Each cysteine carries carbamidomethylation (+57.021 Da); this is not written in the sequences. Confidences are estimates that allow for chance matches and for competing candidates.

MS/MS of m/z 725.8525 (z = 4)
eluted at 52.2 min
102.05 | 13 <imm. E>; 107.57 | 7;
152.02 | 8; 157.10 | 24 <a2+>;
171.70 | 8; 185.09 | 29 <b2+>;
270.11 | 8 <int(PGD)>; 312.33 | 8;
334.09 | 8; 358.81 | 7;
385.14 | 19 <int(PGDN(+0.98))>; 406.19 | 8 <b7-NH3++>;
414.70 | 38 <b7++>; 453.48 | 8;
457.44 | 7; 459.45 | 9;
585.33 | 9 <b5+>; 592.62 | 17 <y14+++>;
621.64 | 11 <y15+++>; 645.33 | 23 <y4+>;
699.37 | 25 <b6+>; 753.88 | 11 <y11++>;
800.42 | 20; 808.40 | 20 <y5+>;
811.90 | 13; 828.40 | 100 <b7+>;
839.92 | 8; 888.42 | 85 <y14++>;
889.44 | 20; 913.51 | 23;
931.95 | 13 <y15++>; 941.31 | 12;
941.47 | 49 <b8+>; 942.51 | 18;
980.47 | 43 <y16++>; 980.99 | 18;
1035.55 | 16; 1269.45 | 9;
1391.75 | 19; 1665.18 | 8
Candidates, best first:
- SPRPFNEIPSPGDN(+0.98)GWLNLYHFWR (75%)
- SPRPFNEIPSPGDNGWLN(+0.98)LYHFWR (10%)
These differ only in where the modification sits.
Protein match: Cholesterol side-chain cleavage enzyme, mitochondrial (CYP11A1, P05108); Protein positions: 44-67; Species: Homo sapiens; Neutral mass: 2899.381 Da

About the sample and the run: Material from Homo sapiens was analysed. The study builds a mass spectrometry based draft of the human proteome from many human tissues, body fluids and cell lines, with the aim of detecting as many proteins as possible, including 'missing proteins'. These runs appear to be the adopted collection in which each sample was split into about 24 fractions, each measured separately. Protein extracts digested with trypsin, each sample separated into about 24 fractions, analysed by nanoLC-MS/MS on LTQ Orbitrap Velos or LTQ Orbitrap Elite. The proteins had been digested by trypsin. Fragment ions were generated by HCD.